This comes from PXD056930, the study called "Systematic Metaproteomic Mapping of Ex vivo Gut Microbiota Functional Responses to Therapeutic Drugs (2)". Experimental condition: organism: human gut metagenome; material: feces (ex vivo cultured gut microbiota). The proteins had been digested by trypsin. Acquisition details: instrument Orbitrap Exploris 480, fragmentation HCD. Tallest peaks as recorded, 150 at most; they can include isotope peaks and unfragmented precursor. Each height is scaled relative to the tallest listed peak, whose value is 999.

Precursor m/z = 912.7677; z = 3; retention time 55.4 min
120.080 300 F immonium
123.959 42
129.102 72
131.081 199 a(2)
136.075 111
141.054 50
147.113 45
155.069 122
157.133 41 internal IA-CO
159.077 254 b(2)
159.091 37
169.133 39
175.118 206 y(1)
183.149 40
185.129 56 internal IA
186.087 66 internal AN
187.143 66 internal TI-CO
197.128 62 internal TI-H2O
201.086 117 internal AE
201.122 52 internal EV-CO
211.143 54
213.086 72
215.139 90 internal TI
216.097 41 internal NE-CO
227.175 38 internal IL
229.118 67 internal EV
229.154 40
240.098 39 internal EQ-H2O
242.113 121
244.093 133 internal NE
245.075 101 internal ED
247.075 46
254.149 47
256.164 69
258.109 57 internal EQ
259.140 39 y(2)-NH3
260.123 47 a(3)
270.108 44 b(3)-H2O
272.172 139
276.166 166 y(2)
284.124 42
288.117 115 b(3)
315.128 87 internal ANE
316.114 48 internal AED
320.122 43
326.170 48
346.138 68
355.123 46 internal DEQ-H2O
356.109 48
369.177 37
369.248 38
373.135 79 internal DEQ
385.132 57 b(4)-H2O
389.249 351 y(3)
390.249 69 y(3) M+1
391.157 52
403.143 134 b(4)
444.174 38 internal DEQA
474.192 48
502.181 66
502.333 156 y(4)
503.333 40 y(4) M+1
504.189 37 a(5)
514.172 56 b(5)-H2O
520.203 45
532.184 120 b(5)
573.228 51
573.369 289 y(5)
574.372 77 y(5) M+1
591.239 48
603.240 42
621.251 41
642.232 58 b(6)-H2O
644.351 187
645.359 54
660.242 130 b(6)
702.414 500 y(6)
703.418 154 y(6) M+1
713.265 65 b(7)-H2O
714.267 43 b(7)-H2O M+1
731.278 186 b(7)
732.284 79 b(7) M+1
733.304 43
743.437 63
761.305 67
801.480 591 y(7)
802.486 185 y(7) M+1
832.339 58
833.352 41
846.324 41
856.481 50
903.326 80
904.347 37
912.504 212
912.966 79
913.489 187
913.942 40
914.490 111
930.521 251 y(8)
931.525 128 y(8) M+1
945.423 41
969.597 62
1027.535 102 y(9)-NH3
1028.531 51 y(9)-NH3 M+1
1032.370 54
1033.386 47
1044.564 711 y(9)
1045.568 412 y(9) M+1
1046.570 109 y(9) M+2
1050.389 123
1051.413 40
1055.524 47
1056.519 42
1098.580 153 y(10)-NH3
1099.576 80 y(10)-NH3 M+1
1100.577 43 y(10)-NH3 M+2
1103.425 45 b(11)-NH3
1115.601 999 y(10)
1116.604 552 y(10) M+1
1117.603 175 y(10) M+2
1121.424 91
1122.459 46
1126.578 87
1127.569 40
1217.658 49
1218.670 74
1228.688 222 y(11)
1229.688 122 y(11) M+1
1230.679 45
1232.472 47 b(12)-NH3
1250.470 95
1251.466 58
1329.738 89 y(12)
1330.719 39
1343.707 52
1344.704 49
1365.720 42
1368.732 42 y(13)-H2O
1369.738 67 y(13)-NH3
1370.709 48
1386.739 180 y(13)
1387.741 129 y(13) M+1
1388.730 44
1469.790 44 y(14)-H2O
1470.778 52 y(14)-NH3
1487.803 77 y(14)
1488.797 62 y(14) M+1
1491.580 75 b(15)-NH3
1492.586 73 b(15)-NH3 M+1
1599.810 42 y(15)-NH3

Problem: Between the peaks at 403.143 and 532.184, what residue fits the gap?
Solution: The gap comes to 129.041. The residue that fits is glutamate (E), residue mass 129.043.

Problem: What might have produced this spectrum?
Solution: SAEDEQANGFAETGTIANEVEAILTR (confidence 0.99)

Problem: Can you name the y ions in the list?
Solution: y1, y2, y3, y4, y5, y6, y7, y8, y9, y10, y11, y12, y13 and y14.

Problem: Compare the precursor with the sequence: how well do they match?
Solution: A theoretical m/z of 912.7701 puts the error at -2.7 ppm.

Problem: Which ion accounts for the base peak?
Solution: The peak at m/z 1115.601 is the ion y(10), which here means the last 10 residues (ANEVEAILTR), charge 1+.

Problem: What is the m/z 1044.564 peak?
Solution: Identity of m/z 1044.564: y(9) - the last 9 residues (NEVEAILTR), charge 1+.